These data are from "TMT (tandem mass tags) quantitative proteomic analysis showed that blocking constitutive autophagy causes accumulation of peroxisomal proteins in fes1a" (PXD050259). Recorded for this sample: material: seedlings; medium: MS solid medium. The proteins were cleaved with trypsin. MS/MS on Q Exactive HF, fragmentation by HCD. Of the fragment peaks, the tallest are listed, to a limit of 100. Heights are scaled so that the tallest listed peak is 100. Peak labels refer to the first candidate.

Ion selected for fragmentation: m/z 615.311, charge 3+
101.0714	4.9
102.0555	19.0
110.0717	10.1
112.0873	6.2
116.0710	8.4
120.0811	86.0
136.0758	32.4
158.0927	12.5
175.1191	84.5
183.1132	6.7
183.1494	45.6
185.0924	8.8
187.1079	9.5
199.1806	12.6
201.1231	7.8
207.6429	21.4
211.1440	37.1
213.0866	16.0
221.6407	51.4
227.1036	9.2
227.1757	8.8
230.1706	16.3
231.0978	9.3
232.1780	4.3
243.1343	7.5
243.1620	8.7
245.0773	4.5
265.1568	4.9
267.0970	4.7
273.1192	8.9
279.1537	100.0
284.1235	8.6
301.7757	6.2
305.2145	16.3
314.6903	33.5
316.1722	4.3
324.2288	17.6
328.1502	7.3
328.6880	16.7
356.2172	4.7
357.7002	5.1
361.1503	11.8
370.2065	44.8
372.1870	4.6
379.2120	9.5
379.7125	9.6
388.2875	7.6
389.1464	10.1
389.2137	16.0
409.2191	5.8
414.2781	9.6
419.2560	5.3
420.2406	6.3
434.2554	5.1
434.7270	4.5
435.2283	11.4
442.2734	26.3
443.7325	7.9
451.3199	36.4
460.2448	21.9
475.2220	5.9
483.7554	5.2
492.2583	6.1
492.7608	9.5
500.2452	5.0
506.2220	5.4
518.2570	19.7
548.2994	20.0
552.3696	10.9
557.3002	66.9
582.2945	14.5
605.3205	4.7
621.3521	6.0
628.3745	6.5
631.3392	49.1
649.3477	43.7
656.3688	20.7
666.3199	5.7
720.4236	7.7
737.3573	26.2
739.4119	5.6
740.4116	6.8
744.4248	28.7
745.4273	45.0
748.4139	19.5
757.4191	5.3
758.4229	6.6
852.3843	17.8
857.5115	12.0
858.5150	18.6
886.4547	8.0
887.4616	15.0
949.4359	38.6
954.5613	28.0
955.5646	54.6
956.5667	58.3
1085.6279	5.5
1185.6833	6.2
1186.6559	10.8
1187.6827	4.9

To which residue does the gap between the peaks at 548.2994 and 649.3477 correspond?
The difference is 101.0483, which corresponds to threonine (T), residue mass 101.0477.

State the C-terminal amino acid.
Arginine (R)

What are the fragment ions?
175.1191 y1, 409.2191 y3, 666.3199 y5, 737.3573 y6, 852.3843 y7, 949.4359 y8, 475.2220 y8^2, 419.2560 b2, 548.2994 b3, 649.3477 b4, 748.4139 b5, 158.0927 y1-17, 631.3392 b4-18, 621.3521 a4, 720.4236 a5, 284.1235 int(PDA), 101.0714 immonium Q, 102.0555 immonium E, 112.0873 immonium R-17, 120.0811 immonium F, 305.2145 intact tag

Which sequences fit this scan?
[+304.2071]-GGETVFPDAQEFSR [0.99]
Probable second peptide in the scan: [+304.2071]-HDVTEPLLIEVDR (3+, m/z 614.01): 389.2137 y3, 518.2570 y4, 557.3002 b2, 656.3688 b3, 744.4248 y6, 757.4191 b4, 857.5115 y7, 886.4547 b5, 954.5613 y8